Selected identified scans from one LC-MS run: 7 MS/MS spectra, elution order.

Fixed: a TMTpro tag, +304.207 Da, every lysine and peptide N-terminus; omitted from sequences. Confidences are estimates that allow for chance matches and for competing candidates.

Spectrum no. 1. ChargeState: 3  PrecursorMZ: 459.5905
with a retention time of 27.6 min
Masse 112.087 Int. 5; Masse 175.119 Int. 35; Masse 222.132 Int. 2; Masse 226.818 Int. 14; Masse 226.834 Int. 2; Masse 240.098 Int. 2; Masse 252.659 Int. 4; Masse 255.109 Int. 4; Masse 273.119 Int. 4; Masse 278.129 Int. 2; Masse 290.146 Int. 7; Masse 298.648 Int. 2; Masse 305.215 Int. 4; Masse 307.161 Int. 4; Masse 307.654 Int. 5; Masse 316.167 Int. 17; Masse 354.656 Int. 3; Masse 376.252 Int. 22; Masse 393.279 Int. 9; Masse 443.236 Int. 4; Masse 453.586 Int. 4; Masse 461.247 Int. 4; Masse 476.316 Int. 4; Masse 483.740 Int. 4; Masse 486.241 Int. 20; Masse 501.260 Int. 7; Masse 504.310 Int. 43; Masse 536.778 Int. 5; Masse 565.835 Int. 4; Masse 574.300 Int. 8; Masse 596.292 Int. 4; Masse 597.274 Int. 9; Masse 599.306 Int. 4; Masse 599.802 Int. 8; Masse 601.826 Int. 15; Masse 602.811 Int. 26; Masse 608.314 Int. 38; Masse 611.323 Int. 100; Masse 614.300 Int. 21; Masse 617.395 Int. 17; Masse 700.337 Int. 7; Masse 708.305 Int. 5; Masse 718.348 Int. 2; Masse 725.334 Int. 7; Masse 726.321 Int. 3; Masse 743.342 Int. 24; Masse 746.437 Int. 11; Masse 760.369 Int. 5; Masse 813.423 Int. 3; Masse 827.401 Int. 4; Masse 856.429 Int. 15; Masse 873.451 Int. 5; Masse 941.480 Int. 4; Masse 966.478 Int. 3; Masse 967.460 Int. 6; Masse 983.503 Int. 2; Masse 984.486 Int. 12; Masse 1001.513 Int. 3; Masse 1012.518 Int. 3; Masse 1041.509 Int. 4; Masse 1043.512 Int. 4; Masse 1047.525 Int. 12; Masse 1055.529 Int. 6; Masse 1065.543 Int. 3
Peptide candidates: {"AQLEQGRDR": "99%"}
Error: +0.3 ppm
Bonds covered: 6 of 8
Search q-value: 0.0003
Assigned peaks: 112.087 -> imm(R-NH3) | 175.119 -> y1 | 273.119 -> y2-NH3 | 290.146 -> y2 | 305.215 -> cleaved tag | 307.161 -> y5-H2O++ | 307.654 -> y5-NH3++ | 316.167 -> y5++ | 376.252 -> b1 | 453.586 -> precursor-H2O+++ | 476.316 -> a2 | 486.241 -> y4-NH3 | 501.260 -> y8++ | 504.310 -> b2 | 601.826 -> b8++ | 614.300 -> y5-NH3 | 617.395 -> b3 | 743.342 -> y6-NH3 | 746.437 -> b4 | 760.369 -> y6 | 856.429 -> y7-NH3 | 873.451 -> y7 | 983.503 -> y8-H2O | 984.486 -> y8-NH3 | 1001.513 -> y8

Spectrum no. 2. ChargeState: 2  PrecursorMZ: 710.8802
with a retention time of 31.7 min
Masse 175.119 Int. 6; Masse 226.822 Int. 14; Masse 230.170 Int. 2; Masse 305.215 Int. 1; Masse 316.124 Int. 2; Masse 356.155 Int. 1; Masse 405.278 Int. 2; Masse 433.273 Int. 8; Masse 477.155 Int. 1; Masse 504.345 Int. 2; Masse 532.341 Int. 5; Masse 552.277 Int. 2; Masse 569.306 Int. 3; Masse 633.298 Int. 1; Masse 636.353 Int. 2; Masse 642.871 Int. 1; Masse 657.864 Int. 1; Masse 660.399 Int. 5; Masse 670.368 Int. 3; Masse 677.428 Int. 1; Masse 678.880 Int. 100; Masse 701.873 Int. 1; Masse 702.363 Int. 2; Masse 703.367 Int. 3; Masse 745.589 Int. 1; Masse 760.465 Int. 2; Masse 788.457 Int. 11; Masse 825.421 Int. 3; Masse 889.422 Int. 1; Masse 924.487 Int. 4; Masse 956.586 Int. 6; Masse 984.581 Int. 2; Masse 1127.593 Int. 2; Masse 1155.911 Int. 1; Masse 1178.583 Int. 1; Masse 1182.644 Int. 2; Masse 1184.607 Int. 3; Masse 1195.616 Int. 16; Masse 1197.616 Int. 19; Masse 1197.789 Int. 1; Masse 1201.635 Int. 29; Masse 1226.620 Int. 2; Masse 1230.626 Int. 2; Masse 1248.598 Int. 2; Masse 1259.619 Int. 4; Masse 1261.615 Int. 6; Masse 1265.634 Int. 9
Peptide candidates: {"QVQQPVM(ox)DR": "90%"}
Error: -0.5 ppm
Bonds covered: 6 of 8
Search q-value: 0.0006
Assigned peaks: 175.119 -> y1 | 305.215 -> cleaved tag | 405.278 -> a1 | 433.273 -> b1 | 504.345 -> a2 | 532.341 -> b2 | 569.306 -> y5-CH4SO | 633.298 -> y5 | 660.399 -> b3 | 678.880 -> precursor-CH4SO++ | 701.873 -> precursor-H2O++ | 702.363 -> precursor-NH3++ | 760.465 -> a4 | 788.457 -> b4 | 825.421 -> y7-CH4SO | 889.422 -> y7 | 924.487 -> y8-CH4SO | 956.586 -> a6 | 984.581 -> b6 | 1182.644 -> b8-CH4SO

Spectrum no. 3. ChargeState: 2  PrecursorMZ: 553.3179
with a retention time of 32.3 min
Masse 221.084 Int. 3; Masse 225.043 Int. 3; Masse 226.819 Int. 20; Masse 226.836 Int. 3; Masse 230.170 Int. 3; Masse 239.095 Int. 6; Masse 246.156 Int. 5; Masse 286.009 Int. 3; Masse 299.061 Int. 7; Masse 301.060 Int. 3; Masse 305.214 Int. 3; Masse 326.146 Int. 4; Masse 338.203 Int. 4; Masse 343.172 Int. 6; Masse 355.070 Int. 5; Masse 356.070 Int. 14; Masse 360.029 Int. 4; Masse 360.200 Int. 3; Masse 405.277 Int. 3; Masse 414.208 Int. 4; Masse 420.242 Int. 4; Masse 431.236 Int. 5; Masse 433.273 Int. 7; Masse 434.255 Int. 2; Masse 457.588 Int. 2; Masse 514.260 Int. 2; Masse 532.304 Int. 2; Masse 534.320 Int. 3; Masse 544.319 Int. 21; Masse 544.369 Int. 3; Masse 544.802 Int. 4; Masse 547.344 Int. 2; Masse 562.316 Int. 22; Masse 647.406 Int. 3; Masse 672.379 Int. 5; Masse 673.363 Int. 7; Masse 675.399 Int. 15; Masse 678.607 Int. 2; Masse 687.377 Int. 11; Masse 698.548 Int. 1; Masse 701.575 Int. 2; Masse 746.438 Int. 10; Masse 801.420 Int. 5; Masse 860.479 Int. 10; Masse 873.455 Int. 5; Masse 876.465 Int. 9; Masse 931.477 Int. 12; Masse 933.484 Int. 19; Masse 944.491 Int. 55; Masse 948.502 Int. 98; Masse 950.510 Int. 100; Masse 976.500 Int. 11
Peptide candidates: {"QELANAR": "99%"}
Error: +0.0 ppm
Bonds covered: 5 of 6
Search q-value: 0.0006
Assigned peaks: 246.156 -> y2 | 305.214 -> cleaved tag | 343.172 -> y3-NH3 | 360.200 -> y3 | 405.277 -> a1 | 414.208 -> y4-NH3 | 431.236 -> y4 | 433.273 -> b1 | 534.320 -> a2 | 544.319 -> y5 | 544.802 -> precursor-NH3++ | 562.316 -> b2 | 647.406 -> a3 | 673.363 -> y6 | 675.399 -> b3 | 746.438 -> b4 | 860.479 -> b5

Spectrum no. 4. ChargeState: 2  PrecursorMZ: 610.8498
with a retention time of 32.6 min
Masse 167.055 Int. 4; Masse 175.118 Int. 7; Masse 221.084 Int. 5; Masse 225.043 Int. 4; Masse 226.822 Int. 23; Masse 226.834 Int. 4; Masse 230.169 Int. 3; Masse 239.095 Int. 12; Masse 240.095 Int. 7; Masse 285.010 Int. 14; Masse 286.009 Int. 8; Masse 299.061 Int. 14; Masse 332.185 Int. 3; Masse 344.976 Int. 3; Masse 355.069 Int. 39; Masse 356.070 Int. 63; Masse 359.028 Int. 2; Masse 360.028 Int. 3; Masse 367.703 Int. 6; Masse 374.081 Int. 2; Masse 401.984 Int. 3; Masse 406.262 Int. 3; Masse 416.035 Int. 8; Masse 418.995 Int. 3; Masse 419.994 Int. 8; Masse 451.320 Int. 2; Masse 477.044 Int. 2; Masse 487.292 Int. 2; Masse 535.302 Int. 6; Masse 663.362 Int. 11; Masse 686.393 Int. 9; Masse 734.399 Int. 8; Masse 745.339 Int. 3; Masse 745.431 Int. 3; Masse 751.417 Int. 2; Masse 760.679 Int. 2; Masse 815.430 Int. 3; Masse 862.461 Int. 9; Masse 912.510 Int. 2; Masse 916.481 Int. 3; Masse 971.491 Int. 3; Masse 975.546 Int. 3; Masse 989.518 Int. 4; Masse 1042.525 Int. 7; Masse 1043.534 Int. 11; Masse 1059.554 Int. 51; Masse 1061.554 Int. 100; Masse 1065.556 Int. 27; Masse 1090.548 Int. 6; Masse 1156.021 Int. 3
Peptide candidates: {"TEQAQLAR": "90%"}
Error: +0.4 ppm
Bonds covered: 7 of 7
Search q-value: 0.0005
Assigned peaks: 175.118 -> y1 | 406.262 -> b1 | 487.292 -> y4 | 535.302 -> b2 | 663.362 -> b3 | 686.393 -> y6 | 734.399 -> b4 | 815.430 -> y7 | 862.461 -> b5 | 975.546 -> b6

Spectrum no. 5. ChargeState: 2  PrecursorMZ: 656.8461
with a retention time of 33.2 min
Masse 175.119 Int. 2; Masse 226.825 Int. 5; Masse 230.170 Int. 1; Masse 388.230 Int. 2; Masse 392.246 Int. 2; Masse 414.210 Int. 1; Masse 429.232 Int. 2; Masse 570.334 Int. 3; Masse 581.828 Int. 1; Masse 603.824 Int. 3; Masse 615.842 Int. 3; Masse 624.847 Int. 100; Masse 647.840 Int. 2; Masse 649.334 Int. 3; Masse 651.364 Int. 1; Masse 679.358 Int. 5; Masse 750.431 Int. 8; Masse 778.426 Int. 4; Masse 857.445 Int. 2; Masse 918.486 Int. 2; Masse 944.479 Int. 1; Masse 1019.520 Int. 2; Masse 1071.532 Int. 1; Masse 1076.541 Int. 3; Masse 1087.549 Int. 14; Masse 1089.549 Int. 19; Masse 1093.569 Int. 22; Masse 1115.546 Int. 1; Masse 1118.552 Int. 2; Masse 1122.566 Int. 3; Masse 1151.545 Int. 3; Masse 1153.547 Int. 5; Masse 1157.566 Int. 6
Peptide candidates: {"STGEVM(ox)GVGR": "90%"}
Error: -0.1 ppm
Bonds covered: 5 of 9
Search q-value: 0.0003
Assigned peaks: 175.119 -> y1 | 388.230 -> y4 | 392.246 -> b1 | 570.334 -> y6-CH4SO | 624.847 -> precursor-CH4SO++ | 647.840 -> precursor-H2O++ | 651.364 -> a4 | 679.358 -> b4 | 750.431 -> a5 | 778.426 -> b5 | 857.445 -> y9-CH4SO | 918.486 -> b7-CH4SO

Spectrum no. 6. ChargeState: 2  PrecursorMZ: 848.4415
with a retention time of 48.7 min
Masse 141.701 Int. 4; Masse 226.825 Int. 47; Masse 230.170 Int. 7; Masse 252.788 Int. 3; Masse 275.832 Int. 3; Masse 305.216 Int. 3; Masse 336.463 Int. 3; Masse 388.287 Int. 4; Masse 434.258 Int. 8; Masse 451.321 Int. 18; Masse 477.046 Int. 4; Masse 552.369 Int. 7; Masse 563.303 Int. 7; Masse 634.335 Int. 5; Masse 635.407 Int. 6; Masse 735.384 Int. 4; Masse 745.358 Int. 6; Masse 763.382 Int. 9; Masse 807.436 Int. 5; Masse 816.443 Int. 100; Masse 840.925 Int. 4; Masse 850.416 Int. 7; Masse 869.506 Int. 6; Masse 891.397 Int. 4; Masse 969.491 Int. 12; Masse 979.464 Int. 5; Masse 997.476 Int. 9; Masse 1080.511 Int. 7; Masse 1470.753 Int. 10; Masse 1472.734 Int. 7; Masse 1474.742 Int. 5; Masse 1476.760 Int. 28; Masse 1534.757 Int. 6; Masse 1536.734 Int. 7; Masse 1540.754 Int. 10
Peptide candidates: {"EEAESFM(ox)TK": "99%"}
Error: +0.1 ppm
Bonds covered: 8 of 8
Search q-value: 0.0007
Assigned peaks: 305.216 -> cleaved tag | 434.258 -> b1 | 451.321 -> y1 | 552.369 -> y2 | 563.303 -> b2 | 634.335 -> b3 | 635.407 -> y3-CH4SO | 735.384 -> a4 | 763.382 -> b4 | 816.443 -> precursor-CH4SO++ | 850.416 -> b5 | 869.506 -> y5-CH4SO | 969.491 -> a6 | 979.464 -> b6-H2O | 997.476 -> b6

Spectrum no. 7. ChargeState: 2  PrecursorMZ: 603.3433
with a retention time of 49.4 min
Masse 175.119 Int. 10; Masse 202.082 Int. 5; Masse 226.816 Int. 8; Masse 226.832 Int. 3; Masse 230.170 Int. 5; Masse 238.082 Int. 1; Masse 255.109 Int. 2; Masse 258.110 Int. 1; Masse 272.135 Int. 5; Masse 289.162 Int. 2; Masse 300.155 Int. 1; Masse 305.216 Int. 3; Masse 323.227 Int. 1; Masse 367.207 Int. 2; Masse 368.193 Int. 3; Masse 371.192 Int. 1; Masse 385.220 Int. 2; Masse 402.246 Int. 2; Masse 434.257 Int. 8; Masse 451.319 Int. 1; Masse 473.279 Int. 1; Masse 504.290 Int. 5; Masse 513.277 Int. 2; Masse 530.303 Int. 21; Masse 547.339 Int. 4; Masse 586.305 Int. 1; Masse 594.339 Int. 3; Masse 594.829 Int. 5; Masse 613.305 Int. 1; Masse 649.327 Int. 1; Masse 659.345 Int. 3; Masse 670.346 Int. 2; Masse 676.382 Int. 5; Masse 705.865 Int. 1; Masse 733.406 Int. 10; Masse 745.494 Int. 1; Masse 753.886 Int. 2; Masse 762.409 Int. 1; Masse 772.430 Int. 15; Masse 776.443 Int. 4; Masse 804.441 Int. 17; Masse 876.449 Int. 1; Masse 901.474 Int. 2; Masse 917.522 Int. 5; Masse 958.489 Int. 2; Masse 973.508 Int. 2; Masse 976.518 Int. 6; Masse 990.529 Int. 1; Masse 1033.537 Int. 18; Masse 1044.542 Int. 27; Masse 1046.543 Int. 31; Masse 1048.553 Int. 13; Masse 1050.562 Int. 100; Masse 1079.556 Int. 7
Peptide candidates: {"ELEGALNR": "99%"}
Error: -1.3 ppm
Bonds covered: 7 of 7
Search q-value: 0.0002
Assigned peaks: 175.119 -> y1 | 258.110 -> internal EGA | 272.135 -> y2-NH3 | 289.162 -> y2 | 300.155 -> internal LEG | 305.216 -> cleaved tag | 371.192 -> internal LEGA | 385.220 -> y3-NH3 | 402.246 -> y3 | 434.257 -> b1 | 473.279 -> y4 | 513.277 -> y5-NH3 | 530.303 -> y5 | 547.339 -> b2 | 594.339 -> precursor-H2O++ | 594.829 -> precursor-NH3++ | 659.345 -> y6 | 676.382 -> b3 | 733.406 -> b4 | 772.430 -> y7 | 776.443 -> a5 | 804.441 -> b5 | 917.522 -> b6

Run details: The digestion used trypsin. Tandem mass spectra were obtained on Orbitrap Fusion Lumos.